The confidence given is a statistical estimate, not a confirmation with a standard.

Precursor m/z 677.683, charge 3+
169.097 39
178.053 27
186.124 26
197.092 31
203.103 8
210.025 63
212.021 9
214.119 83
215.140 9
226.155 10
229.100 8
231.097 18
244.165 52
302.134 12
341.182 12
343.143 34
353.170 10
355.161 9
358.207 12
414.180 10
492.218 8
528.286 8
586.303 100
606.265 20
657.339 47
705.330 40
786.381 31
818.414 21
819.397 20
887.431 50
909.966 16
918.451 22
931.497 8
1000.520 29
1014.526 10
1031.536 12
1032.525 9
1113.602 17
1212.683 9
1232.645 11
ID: VNPEQHNVLLTEAPMNPK [0.99]
Chemical formula: C88H143N25O28S
Protein match: Actin (LtaPh_0412100, A0A640K9C6)
Protein positions: 96-113
Protein's organism: Leishmania tarentolae
Neutral mass: 2030.027 Da
Annotated peaks:
y2: 244.165
y3: 358.207
y5: 586.303
y6: 657.339
y7: 786.381
y8: 887.431
y9: 1000.520
y10: 1113.602
y11: 1212.683
b2: 214.119
b6: 705.330
b6(2+): 353.170
b8: 918.451
b9: 1031.536
y2-H2O: 226.155
y3-NH3: 341.182
b2-NH3: 197.092
a2: 186.124
AP internal: 169.097
TE-CO internal: 203.103
LT internal: 215.140
PM internal: 229.100
TE internal: 231.097
TEA internal: 302.134
PMN internal: 343.143
PEQ internal: 355.161
APMN internal: 414.180
PEQH internal: 492.218
PEQHN internal: 606.265

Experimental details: Species in the dataset: Leishmania tarentolae and Trypanosoma cruzi cruzi. The proteins underwent trypsin digestion. Instrument | Q Exactive.